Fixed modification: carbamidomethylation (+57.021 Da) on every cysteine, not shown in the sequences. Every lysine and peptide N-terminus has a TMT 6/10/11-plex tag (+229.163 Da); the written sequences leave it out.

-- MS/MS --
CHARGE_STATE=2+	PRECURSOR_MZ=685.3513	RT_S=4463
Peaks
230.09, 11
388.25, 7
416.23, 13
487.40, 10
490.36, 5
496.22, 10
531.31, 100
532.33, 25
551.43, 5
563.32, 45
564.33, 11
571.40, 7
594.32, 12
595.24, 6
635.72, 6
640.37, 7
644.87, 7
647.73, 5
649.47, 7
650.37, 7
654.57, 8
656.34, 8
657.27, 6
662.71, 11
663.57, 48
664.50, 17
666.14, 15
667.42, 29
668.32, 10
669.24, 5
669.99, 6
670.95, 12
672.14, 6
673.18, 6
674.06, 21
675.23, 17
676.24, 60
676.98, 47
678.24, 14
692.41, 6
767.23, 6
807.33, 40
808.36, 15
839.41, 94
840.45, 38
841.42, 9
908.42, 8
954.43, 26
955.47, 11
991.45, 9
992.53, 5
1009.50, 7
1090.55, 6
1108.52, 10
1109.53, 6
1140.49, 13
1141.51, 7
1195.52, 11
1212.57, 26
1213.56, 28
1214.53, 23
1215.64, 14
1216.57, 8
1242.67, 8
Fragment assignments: {"563.32": "y5", "692.41": "y6 +E", "839.41": "y7 +F", "954.43": "y8 +D", "416.23": "b1 +W", "531.31": "b2 +D", "678.24": "b3 +F", "807.33": "b4 +E", "908.42": "b5 +T", "1009.50": "b6 +T", "1108.52": "b7 +V", "1195.52": "b8 +S", "991.45": "b6-H2O", "1090.55": "b7-H2O", "388.25": "a1", "676.24": "prec-H2O²⁺", "532.33": "b2 iso1", "564.33": "y5 iso1", "808.36": "b4 iso1", "840.45": "y7 iso1", "955.47": "y8 iso1", "992.53": "b6-H2O iso1", "1109.53": "b7 iso1"}
ID: WDFETTVSR
Reliability: 99%
Mods: only the fixed ones; Bond coverage: 8 of 8; Observed mass: 1368.688 Da

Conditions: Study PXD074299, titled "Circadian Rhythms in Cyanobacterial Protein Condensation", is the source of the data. Derived from Synechococcus elongatus PCC 7942 = FACHB-805. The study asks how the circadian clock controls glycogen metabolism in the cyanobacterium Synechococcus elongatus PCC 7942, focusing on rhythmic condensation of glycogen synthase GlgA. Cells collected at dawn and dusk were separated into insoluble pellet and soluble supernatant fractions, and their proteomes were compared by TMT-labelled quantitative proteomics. Conditions of this sample: strain: PCC 7942; time: dawn; extract: insoluble pellet fraction. Protease used: trypsin. Fragmentation was carried out by CID, with Orbitrap Fusion Lumos as the instrument. Fragment tolerance: 0.5 m/z.